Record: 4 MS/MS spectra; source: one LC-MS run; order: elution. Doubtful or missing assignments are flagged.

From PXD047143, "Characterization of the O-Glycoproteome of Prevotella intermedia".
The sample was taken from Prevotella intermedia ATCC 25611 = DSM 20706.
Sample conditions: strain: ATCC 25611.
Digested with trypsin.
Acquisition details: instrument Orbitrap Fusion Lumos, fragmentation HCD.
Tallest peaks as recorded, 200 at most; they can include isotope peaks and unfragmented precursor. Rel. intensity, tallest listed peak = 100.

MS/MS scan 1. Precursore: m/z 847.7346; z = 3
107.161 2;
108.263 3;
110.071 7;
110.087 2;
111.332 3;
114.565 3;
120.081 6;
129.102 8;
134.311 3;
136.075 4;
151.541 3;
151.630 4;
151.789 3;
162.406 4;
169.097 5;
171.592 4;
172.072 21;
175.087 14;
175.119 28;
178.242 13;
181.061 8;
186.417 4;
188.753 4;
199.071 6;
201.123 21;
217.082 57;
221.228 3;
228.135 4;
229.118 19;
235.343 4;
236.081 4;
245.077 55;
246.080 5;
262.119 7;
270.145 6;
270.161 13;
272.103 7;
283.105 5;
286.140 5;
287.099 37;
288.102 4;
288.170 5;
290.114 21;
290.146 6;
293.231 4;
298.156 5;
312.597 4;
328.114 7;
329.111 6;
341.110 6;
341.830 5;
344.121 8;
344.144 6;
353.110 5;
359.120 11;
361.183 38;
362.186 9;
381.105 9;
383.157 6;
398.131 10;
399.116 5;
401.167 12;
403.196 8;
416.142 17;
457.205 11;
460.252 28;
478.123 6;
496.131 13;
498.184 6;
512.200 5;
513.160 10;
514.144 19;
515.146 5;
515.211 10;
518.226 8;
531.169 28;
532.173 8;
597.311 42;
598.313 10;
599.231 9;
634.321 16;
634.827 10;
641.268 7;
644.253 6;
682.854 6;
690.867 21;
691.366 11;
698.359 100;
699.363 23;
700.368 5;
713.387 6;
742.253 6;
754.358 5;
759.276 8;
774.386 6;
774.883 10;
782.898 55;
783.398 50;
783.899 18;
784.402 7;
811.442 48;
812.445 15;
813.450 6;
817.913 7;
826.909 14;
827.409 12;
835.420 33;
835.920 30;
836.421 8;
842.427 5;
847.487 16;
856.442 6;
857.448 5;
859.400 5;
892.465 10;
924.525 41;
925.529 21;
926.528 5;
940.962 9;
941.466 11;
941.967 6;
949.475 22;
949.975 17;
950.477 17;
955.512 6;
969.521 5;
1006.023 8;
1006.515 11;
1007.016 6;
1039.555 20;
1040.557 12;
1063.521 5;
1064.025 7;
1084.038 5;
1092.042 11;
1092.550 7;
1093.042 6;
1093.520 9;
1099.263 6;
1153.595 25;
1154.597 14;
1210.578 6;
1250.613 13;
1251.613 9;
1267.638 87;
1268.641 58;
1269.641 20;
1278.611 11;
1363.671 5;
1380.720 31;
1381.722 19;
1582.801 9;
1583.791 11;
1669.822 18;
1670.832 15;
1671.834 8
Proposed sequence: DENGDIDISW(+15.99)INNDLITHVADR
Chance of being right: 0.90
Matched peaks: 175.12 y(1) | 290.15 y(2) | 361.18 y(3) | 460.25 y(4) | 597.31 y(5) | 698.36 y(6) | 811.44 y(7) | 924.53 y(8) | 1039.56 y(9) | 1153.60 y(10) | 1267.64 y(11) | 634.32 y(11)++ | 1380.72 y(12) | 690.87 y(12)++ | 1582.80 y(13) | 1669.82 y(14) | 835.42 y(14)++ | 949.48 y(16)++ | 1006.02 y(17)++ | 1063.52 y(18)++ | 1092.04 y(19)++ | 245.08 b(2) | 359.12 b(3) | 416.14 b(4) | 531.17 b(5) | 644.25 b(6) | 759.28 b(7) | 1250.61 y(11)-NH3 | 782.90 y(13)-H2O++ | 826.91 y(14)-NH3++ | 940.96 y(16)-NH3++ | 341.11 b(3)-H2O | 398.13 b(4)-H2O | 399.12 b(4)-NH3 | 513.16 b(5)-H2O | 514.14 b(5)-NH3 | 742.25 b(7)-NH3 | 217.08 a(2) | 172.07 internal-NG | 201.12 internal-IS | 228.14 internal-IN | 229.12 internal-DI | 262.12 internal-SW(+15.99)-CO | 272.10 internal-SW(+15.99)-H2O | 286.14 internal-GDI | 287.10 internal-NGD | 290.11 internal-SW(+15.99) | 344.12 internal-NND | 344.14 internal-DID | 401.17 internal-GDID | 403.20 internal-ISW(+15.99) | 457.21 internal-INND | 518.23 internal-DISW(+15.99) | 110.07 Imm-H | 246.08 b(2) iso1 | 288.10 internal-NGD iso1 | 362.19 y(3) iso1 | 515.15 b(5)-NH3 iso1 | 532.17 b(5) iso1 | 598.31 y(5) iso1 | 634.83 y(11)++ iso1 | 691.37 y(12)++ iso1 | 699.36 y(6) iso1 | 700.37 y(6) iso2 | 783.40 y(13)-H2O++ iso1 | 783.90 y(13)-H2O++ iso2 | 784.40 y(13)-H2O++ iso3 | 812.45 y(7) iso1 | 813.45 y(7) iso2 | 827.41 y(14)-NH3++ iso1 | 835.92 y(14)++ iso1 | 836.42 y(14)++ iso2 | 925.53 y(8) iso1 | 926.53 y(8) iso2 | 941.47 y(16)-NH3++ iso1 | 941.97 y(16)-NH3++ iso2 | 949.98 y(16)++ iso1 | 950.48 y(16)++ iso2 | 1040.56 y(9) iso1 | 1064.03 y(18)++ iso1 | 1092.55 y(19)++ iso1 | 1093.04 y(19)++ iso2 | 1154.60 y(10) iso1 | 1251.61 y(11)-NH3 iso1 | 1268.64 y(11) iso1 | 1269.64 y(11) iso2 | 1381.72 y(12) iso1 | 1583.79 y(13) iso1 | 1670.83 y(14) iso1 | 1671.83 y(14) iso2

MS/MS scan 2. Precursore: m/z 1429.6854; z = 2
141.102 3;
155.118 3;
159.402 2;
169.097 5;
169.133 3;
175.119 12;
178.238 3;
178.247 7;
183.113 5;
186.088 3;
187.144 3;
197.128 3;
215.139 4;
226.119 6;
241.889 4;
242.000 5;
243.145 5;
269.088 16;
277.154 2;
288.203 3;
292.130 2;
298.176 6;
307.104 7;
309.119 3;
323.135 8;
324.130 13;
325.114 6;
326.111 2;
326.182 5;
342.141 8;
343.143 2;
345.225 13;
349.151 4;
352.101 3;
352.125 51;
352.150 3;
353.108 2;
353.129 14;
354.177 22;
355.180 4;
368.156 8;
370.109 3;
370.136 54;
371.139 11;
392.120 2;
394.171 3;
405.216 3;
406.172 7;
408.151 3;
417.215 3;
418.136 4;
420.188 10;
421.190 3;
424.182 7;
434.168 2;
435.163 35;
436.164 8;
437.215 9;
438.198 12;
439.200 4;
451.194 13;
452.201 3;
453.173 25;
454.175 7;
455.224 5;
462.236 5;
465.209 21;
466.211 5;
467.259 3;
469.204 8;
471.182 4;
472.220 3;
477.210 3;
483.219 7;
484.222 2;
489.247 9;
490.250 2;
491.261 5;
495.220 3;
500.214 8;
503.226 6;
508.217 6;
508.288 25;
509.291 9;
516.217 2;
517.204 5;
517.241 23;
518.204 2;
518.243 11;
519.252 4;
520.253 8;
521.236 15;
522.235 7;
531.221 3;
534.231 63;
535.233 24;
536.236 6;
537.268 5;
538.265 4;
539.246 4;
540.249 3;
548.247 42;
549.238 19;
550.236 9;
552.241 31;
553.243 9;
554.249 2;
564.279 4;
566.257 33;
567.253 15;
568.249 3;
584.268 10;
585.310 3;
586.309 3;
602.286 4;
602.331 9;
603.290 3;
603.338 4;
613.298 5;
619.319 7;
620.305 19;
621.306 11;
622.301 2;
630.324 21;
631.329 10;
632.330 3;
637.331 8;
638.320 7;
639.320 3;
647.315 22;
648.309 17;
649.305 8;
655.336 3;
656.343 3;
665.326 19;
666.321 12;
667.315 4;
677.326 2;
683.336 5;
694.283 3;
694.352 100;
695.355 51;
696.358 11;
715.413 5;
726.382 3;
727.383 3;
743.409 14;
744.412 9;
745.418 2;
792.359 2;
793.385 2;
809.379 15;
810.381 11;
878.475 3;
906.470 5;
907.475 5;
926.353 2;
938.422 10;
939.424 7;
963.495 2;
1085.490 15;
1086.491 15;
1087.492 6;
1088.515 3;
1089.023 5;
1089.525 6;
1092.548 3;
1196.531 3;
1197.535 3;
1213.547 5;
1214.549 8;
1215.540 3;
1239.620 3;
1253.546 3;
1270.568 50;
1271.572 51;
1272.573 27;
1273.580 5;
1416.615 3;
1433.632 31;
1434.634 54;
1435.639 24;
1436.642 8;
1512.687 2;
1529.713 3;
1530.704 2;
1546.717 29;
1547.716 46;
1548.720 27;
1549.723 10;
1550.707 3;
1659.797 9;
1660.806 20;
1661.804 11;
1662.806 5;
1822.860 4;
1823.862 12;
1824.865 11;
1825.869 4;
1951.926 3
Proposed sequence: N(-17.03)GNTITVPAGQYILYGQFEDGEYGIR
Chance of being right: 0.35
Competing matches: NGN(-17.03)TITVPAGQYILYGQFEDGEYGIR - 0.35; none of these - 0.30
Matched peaks (best match): 175.12 y(1) | 288.20 y(2) | 345.23 y(3) | 508.29 y(4) | 637.33 y(5) | 694.35 y(6) | 809.38 y(7) | 938.42 y(8) | 1085.49 y(9) | 1213.55 y(10) | 1270.57 y(11) | 1433.63 y(12) | 1546.72 y(13) | 1659.80 y(14) | 1822.86 y(15) | 1088.52 y(19)++ | 269.09 b(3) | 370.14 b(4) | 483.22 b(5) | 584.27 b(6) | 683.34 b(7) | 491.26 y(4)-NH3 | 619.32 y(5)-H2O | 620.31 y(5)-NH3 | 677.33 y(6)-NH3 | 792.36 y(7)-NH3 | 1196.53 y(10)-NH3 | 1253.55 y(11)-NH3 | 1416.62 y(12)-NH3 | 352.13 b(4)-H2O | 465.21 b(5)-H2O | 566.26 b(6)-H2O | 665.33 b(7)-H2O | 342.14 a(4) | 455.22 a(5) | 655.34 a(7) | 226.12 internal-PAG | 298.18 internal-TVP | 349.15 internal-GQY | 354.18 internal-PAGQ | 405.22 internal-QYI | 420.19 internal-AGQY | 462.24 internal-GQYI | 517.24 internal-PAGQY | 630.32 internal-PAGQYI | 343.14 a(4) iso1 | 353.13 b(4)-H2O iso1 | 355.18 internal-PAGQ iso1 | 371.14 b(4) iso1 | 421.19 internal-AGQY iso1 | 466.21 b(5)-H2O iso1 | 484.22 b(5) iso1 | 509.29 y(4) iso1 | 518.24 internal-PAGQY iso1 | 621.31 y(5)-NH3 iso1 | 631.33 internal-PAGQYI iso1 | 632.33 internal-PAGQYI iso2 | 656.34 a(7) iso1 | 695.36 y(6) iso1 | 696.36 y(6) iso2 | 810.38 y(7) iso1 | 939.42 y(8) iso1 | 1086.49 y(9) iso1 | 1087.49 y(9) iso2 | 1089.02 y(19)++ iso1 | 1089.53 y(19)++ iso2 | 1197.54 y(10)-NH3 iso1 | 1271.57 y(11) iso1 | 1272.57 y(11) iso2 | 1273.58 y(11) iso3 | 1434.63 y(12) iso1 | 1435.64 y(12) iso2 | 1436.64 y(12) iso3 | 1547.72 y(13) iso1 | 1548.72 y(13) iso2 | 1549.72 y(13) iso3

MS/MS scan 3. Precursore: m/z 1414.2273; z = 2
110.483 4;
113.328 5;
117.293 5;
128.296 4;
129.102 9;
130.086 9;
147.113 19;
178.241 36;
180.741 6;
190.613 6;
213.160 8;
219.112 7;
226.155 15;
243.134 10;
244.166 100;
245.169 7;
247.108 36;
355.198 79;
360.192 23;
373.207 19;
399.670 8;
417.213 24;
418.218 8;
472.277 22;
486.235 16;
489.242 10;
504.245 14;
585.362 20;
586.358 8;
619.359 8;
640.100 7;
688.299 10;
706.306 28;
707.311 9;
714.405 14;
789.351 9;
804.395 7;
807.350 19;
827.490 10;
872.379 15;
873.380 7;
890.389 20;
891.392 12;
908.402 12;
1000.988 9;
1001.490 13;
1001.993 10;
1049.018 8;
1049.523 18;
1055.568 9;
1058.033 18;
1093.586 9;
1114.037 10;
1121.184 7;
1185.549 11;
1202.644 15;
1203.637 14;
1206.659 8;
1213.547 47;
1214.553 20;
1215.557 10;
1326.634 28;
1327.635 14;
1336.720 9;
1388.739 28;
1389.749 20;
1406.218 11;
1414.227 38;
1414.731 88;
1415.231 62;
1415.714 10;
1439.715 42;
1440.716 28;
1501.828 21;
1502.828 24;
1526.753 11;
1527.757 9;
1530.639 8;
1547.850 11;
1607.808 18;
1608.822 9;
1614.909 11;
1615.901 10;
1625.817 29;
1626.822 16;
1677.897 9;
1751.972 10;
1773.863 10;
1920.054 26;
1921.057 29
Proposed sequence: (+26.02)-YGLGSSDTTPAHIISVFNNLELVEPK
Chance of being right: 0.90
Matched peaks: 147.11 y(1) | 244.17 y(2) | 373.21 y(3) | 472.28 y(4) | 585.36 y(5) | 714.41 y(6) | 827.49 y(7) | 1055.57 y(9) | 1202.64 y(10) | 1388.74 y(12) | 1501.83 y(13) | 1614.91 y(14) | 1751.97 y(15) | 1920.05 y(17) | 247.11 b(2) | 360.19 b(3) | 417.21 b(4) | 504.25 b(5) | 706.31 b(7) | 807.35 b(8) | 908.40 b(9) | 1213.55 b(12) | 1326.63 b(13) | 1439.72 b(14) | 1526.75 b(15) | 1625.82 b(16) | 1000.99 b(19)++ | 129.10 y(1)-H2O | 130.09 y(1)-NH3 | 226.16 y(2)-H2O | 355.20 y(3)-H2O | 486.24 b(5)-H2O | 688.30 b(7)-H2O | 890.39 b(9)-H2O | 1607.81 b(16)-H2O | 1049.02 b(20)-NH3++ | 219.11 a(2) | 1185.55 a(12) | 1414.23 precursor++ | 213.16 internal-LV | 243.13 internal-LE | 489.24 internal-FNNL | 619.36 internal-PAHIIS | 245.17 y(2) iso1 | 418.22 b(4) iso1 | 707.31 b(7) iso1 | 891.39 b(9)-H2O iso1 | 1001.49 b(19)++ iso1 | 1001.99 b(19)++ iso2 | 1049.52 b(20)-NH3++ iso1 | 1203.64 y(10) iso1 | 1214.55 b(12) iso1 | 1215.56 b(12) iso2 | 1327.64 b(13) iso1 | 1389.75 y(12) iso1 | 1414.73 precursor++ iso1 | 1415.23 precursor++ iso2 | 1440.72 b(14) iso1 | 1502.83 y(13) iso1 | 1527.76 b(15) iso1 | 1608.82 b(16)-H2O iso1 | 1615.90 y(14) iso1 | 1626.82 b(16) iso1 | 1921.06 y(17) iso1

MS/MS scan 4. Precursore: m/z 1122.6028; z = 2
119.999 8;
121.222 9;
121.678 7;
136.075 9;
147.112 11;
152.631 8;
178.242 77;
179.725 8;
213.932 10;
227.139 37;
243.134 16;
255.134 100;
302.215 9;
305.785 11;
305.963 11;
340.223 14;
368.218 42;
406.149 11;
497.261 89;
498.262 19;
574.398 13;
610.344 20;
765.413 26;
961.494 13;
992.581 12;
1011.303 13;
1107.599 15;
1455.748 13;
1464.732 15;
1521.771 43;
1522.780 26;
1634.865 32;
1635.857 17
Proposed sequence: (+26.02)-DLIEIIGEEVDKVYLENVK
Chance of being right: 0.85
Competing matches: none of these - 0.15
Matched peaks: 147.11 y(1) | 765.41 y(6) | 992.58 y(8) | 1107.60 y(9) | 1521.77 y(13) | 1634.87 y(14) | 255.13 b(2) | 368.22 b(3) | 497.26 b(4) | 610.34 b(5) | 227.14 a(2) | 340.22 a(3) | 243.13 internal-IE | 136.08 Imm-Y | 498.26 b(4) iso1 | 1522.78 y(13) iso1 | 1635.86 y(14) iso1